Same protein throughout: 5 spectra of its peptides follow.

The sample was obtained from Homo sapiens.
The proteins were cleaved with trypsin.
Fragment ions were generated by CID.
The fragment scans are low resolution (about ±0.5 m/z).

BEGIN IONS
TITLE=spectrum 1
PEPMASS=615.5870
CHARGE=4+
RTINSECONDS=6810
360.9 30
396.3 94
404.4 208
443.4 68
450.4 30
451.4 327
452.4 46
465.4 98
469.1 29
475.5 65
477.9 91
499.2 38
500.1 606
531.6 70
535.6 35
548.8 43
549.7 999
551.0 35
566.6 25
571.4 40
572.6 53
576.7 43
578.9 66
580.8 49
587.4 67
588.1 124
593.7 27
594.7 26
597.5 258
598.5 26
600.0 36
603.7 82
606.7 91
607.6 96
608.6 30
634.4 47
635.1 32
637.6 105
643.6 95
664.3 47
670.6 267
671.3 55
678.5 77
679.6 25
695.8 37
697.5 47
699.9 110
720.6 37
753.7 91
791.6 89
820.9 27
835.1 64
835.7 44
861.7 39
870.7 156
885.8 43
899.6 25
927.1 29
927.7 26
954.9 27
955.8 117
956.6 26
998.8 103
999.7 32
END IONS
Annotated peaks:
396.3 → b5++
451.4 → y1
452.4 → y1 iso1
477.9 → b6++
588.1 → y8++
607.6 → y3
608.6 → y3 iso1
643.6 → b9++ or y9-H2O++
678.5 → b4
679.6 → b4 iso1
699.9 → b10++
720.6 → y4
753.7 → y11++
791.6 → b5
835.1 → y12++
870.7 → b13++
955.8 → b15++
ID: [TMTpro]-DSGNLYDSEIQNVLGVK[TMTpro]
Estimated probability: 0.99
Other possibilities: none

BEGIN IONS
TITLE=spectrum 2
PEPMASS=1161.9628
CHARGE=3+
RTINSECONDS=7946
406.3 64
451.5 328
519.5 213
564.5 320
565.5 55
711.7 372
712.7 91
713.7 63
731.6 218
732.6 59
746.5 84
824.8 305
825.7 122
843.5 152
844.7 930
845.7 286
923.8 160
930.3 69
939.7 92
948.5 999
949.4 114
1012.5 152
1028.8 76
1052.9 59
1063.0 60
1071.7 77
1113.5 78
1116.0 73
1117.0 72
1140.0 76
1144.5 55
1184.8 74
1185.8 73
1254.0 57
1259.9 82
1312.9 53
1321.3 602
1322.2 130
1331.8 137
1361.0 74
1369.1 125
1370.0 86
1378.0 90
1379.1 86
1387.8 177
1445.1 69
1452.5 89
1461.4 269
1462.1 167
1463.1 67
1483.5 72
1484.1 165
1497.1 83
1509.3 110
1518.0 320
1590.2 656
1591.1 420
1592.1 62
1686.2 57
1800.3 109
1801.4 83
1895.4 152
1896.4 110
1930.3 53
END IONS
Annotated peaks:
406.3 → b1
451.5 → y1
519.5 → b2
564.5 → y2
565.5 → y2 iso1
711.7 → y3
712.7 → y3 iso1
731.6 → b4
732.6 → b4 iso1
824.8 → y4
825.7 → y4 iso1
844.7 → b5
845.7 → b5 iso1
923.8 → y5
948.5 → y14++
1012.5 → y15++
1028.8 → b7
1052.9 → y6
1063.0 → y16++
1113.5 → y17++
1116.0 → b8
1140.0 → y7
1254.0 → y8
1259.9 → b10
1361.0 → b11
1369.1 → y9 or y23-NH3++
1462.1 → b12
1463.1 → b12 iso1
1483.5 → y25++
1497.1 → y10
1590.2 → b13
1591.1 → b13 iso1
1800.3 → b15
1801.4 → b15 iso1
ID: [TMTpro]-TLPDIPSSGSTTQPLSTQDNSEVLFLK[TMTpro]
Estimated probability: 0.99
Other possibilities: none

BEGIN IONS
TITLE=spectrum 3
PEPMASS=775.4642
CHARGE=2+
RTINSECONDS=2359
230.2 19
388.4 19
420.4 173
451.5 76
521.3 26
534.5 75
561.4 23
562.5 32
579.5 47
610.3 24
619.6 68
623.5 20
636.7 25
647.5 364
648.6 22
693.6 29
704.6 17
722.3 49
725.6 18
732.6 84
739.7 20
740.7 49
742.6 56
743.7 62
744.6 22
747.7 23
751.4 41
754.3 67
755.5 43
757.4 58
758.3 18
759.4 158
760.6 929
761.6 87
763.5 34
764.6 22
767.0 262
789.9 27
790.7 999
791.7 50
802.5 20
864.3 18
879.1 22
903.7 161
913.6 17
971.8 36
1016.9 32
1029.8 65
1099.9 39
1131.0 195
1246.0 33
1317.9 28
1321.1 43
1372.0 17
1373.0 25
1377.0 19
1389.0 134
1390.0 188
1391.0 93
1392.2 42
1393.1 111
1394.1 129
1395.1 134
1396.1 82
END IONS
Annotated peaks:
420.4 → b1
451.5 → y1
534.5 → b2
562.5 → y2-NH3
579.5 → y2
619.6 → a3
647.5 → b3
648.6 → b3 iso1
693.6 → y3
732.6 → a4
742.6 → b4-H2O
743.7 → b4-NH3
744.6 → b4-NH3 iso1
760.6 → b4
761.6 → b4 iso1
790.7 → y4
791.7 → y4 iso1
903.7 → y5
971.8 → b6
1016.9 → y6
1131.0 → y7
ID: [TMTpro]-DNLLPNQK[TMTpro]
Estimated probability: 0.99
Other possibilities: none

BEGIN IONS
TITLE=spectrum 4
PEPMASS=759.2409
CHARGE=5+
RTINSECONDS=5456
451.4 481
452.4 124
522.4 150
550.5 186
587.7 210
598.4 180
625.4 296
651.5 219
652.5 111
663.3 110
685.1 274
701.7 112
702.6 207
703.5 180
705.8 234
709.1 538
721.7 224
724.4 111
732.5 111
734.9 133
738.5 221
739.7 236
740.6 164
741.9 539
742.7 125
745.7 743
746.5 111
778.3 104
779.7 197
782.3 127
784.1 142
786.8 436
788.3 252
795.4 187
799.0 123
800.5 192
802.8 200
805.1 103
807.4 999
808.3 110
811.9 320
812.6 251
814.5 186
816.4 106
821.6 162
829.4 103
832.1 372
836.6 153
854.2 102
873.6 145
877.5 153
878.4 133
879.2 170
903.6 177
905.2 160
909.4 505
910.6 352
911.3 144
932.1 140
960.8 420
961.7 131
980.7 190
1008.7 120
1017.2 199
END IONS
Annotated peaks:
451.4 → y1
452.4 → y1 iso1
550.5 → y2
651.5 → y3
652.5 → y3 iso1
811.9 → b9++
814.5 → y4
960.8 → y11++
1017.2 → y12++
ID: [TMTpro]-K[TMTpro]TEIISEVNHLDNDK[TMTpro]SIEYTVK[TMTpro]
Estimated probability: 0.98
Other possibilities: none

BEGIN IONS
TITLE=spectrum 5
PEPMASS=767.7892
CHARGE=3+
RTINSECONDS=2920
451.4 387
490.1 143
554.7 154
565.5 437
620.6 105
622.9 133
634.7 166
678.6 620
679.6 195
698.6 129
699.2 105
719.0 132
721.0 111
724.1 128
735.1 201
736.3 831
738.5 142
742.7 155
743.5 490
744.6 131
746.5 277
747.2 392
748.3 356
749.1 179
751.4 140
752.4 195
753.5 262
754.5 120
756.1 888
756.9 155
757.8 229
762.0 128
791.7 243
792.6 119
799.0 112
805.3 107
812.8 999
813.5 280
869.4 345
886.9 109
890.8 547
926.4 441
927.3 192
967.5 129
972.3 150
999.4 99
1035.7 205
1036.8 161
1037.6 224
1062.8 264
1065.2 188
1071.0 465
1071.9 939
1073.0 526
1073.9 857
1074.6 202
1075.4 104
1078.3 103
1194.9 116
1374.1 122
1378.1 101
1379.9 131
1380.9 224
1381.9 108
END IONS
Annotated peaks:
451.4 → y1
490.1 → b3++
554.7 → b4++
565.5 → y2
634.7 → b5++
678.6 → y3
679.6 → y3 iso1
698.6 → b6++
719.0 → y9++
747.2 → b7-H2O++
756.1 → b7++
762.0 → prec-H2O+++
791.7 → y4
792.6 → y4 iso1
812.8 → b8++
869.4 → b9++
926.4 → b10++
1194.9 → y7
ID: [TMTpro]-QK[TMTpro]LEC[Carbamidomethyl]QDIINK[TMTpro]
Estimated probability: 0.99
Other possibilities: none

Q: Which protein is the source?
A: Shugoshin 2 (SGO2, Q562F6).

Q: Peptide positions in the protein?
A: TLPDIPSSGSTTQPLSTQDNSEVLFLK (184-210), DNLLPNQK (546-553), KTEIISEVNHLDNDKSIEYTVK (719-740), DSGNLYDSEIQNVLGVK (773-789), QKLECQDIINK (950-960).

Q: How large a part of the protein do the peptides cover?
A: 85 of the 1265 residues, or 7%.